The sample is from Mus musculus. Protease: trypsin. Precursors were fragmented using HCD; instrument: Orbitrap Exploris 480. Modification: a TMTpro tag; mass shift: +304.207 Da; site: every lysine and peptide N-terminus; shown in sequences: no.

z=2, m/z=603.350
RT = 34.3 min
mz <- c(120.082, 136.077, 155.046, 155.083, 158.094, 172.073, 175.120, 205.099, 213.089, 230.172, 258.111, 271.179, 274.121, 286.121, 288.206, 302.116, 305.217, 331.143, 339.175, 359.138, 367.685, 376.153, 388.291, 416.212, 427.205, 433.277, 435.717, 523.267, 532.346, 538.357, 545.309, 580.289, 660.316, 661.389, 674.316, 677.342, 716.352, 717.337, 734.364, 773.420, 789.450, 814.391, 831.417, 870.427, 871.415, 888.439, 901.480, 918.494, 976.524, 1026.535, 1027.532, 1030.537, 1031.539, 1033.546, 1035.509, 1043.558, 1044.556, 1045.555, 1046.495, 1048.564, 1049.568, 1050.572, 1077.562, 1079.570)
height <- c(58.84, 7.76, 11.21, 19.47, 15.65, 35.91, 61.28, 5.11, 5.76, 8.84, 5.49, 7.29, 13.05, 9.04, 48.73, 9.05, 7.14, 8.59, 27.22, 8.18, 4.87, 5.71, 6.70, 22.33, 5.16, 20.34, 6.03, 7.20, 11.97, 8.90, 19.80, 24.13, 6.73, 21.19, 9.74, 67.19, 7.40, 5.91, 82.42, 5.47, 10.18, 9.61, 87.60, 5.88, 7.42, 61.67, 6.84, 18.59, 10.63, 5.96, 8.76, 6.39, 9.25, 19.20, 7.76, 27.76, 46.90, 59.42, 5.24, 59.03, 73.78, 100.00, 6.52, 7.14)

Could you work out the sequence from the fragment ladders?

A precursor at m/z 603.350 with charge 2+ means a neutral mass of 1204.685 Da.

y-ion series, C-terminus onward, starting at 19.018 (water plus a proton):
y1 175.120: +156.102 = R
y2 288.206: +113.086 = L/I
y4 545.309: +257.103 = a gap consistent with A + W, or E + Q
y6 773.420: +228.111 = a gap consistent with D + L/I, or E + V, or M + P
From the last y ion up to MH+: 432.27 = Q with the terminal +304.21

b ions in order from the N-terminus, measured from a proton (1.007):
b1 433.277: +432.270 = Q with the terminal +304.21
b2 532.346: +99.069 = V
b3 661.389: +129.043 = E
b4 789.450: +128.061 = Q
b5 918.494: +129.044 = E
Last b -> MH+ - H2O (whole peptide): 269.19 = a gap consistent with L/I + R

The peptide comes out as QVEQELR, calculated mass 1204.674 Da. Telling L from I takes more than these masses.

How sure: 99%
Peak identities:
- y1, 175.120
- y2, 288.206
- y4, 545.309
- y6, 773.420
- b1, 433.277
- b2, 532.346
- b3, 661.389
- b4, 789.450
- b5, 918.494
- y1-NH3, 158.094
- y2-NH3, 271.179
- tag ion, 305.217